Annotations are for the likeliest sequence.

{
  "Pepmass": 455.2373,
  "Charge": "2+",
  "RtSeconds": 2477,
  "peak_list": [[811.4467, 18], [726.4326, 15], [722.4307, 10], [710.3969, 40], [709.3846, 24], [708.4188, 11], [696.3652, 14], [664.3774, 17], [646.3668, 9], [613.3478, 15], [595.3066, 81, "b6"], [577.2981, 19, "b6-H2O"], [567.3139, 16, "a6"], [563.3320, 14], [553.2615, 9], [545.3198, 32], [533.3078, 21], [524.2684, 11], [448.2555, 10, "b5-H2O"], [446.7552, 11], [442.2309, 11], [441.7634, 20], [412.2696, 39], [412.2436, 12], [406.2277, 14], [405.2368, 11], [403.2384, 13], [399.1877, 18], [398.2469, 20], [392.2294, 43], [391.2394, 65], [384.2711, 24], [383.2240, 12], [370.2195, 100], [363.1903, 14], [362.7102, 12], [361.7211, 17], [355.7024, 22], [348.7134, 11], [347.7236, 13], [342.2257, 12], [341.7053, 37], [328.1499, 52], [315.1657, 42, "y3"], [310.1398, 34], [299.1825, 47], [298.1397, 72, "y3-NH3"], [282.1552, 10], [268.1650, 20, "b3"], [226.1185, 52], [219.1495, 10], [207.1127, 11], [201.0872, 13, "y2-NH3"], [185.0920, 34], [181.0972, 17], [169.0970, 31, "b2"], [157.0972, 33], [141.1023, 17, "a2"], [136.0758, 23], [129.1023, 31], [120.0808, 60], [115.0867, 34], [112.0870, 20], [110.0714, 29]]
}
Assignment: APVPTEPQA (0.90)
Mods: none
Elemental formula: C40H64N10O14
Precursor error: -0.3 ppm
Matched intensity: 20%
Protein match: AP-1 complex subunit gamma-like 2 (AP1G2, O75843)
Species: Homo sapiens
Stretches of unproven order: A1-P2, P4-E6, P7-A9

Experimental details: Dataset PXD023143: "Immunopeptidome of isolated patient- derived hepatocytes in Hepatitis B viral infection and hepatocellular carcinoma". The sample material stems from Homo sapiens. The study maps HLA class I peptides presented by primary hepatocytes isolated from liver tissue of patients with HBV infection and/or hepatocellular carcinoma, to find HBV-derived and tumour-associated antigen peptides for immunotherapy. Hepatocytes from tumour-free and tumour tissues were isolated without perfusion, HLA-I complexes were immunoprecipitated, and the eluted peptides were identified by LC-MS/MS. Sample conditions: extract: HLA-I bound peptides (immunoprecipitation). Protease treatment was omitted before the peptides were measured. How were the spectra acquired? On Orbitrap Fusion Lumos, using HCD.